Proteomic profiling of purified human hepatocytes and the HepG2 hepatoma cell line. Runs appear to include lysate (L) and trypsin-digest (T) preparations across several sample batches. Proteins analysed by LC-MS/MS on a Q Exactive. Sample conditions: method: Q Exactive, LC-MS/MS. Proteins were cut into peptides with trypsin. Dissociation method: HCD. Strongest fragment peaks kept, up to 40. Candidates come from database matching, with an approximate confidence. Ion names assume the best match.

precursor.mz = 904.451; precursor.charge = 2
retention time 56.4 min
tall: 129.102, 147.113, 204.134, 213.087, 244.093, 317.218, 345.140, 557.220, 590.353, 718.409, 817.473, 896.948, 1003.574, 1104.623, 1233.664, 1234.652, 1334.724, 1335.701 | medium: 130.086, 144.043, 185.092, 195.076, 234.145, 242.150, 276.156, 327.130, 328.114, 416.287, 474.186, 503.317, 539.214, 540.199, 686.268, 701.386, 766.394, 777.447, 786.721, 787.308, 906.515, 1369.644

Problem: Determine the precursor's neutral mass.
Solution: 1806.887 Da, found by subtracting 1.00728 from the m/z and multiplying the difference by 2.

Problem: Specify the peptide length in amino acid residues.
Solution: 17 residues in total.

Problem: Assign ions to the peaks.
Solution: 147.113 = y1 | 204.134 = y2 | 317.218 = y3 | 416.287 = y4 | 503.317 = y5 | 590.353 = y6 | 718.409 = y7 | 817.473 = y8 | 1003.574 = y10 | 1104.623 = y11 | 1233.664 = y12 | 1334.724 = y13 | 474.186 = b4 | 129.102 = y1-H2O | 130.086 = y1-NH3 | 701.386 = y7-NH3 | 213.087 = b2-H2O | 328.114 = b3-H2O | 557.220 = b5-H2O | 686.268 = b6-H2O | 787.308 = b7-H2O | 244.093 = DQ internal | 327.130 = TDQ-H2O internal | 345.140 = TDQ internal

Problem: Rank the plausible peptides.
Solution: ETDQTETVSVQSSVLGK, 99%

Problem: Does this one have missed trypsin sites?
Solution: No missed cleavages.

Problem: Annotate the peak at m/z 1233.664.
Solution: m/z 1233.664 is due to y12, that is, the last 12 residues (ETVSVQSSVLGK), charge 1+.

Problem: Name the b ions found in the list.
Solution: b4.